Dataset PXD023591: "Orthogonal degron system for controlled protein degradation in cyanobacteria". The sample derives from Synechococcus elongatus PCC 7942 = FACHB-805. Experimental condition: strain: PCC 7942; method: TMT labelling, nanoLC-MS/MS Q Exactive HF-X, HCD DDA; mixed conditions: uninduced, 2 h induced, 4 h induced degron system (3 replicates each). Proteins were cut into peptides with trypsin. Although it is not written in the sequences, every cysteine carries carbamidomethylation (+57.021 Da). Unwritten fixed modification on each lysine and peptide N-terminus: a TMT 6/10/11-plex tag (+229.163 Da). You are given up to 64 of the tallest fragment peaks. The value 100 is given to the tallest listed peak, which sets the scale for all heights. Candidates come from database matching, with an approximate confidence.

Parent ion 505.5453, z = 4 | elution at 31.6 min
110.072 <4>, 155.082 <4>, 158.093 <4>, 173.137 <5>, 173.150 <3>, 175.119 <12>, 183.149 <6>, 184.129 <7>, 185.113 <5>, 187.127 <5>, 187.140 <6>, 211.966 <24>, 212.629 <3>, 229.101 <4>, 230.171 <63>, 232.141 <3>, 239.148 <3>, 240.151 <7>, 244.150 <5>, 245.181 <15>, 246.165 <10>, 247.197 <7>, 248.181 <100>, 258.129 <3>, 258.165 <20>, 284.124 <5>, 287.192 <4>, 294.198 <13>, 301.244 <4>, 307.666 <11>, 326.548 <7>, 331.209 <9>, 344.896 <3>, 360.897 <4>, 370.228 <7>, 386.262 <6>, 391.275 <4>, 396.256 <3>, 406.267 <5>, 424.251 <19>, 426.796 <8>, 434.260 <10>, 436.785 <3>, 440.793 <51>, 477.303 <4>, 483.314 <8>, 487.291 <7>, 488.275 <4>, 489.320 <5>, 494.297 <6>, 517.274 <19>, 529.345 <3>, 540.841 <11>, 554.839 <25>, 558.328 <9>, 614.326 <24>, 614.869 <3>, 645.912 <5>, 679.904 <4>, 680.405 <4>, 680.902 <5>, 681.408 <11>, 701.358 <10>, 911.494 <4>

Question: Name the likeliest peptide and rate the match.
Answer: GHVKPMPLSPGEVGR
Estimated probability: 0.99

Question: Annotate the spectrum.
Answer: 110.072 -> imm H; 158.093 -> y1-NH3; 175.119 -> y1; 212.629 -> b2^2; 230.171 -> cleaved tag; 232.141 -> y2; 284.124 -> int(PGE); 287.192 -> b1; 294.198 -> b4^3; 307.666 -> y6^2; 326.548 -> b5^3; 331.209 -> y3; 370.228 -> b6^3; 396.256 -> a2; 424.251 -> b2; 440.793 -> b4^2; 489.320 -> b5^2; 517.274 -> y5; 554.839 -> b6^2; 614.326 -> y6; 701.358 -> y7; 911.494 -> y9

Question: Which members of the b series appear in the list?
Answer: b1, b2, b4, b5 and b6.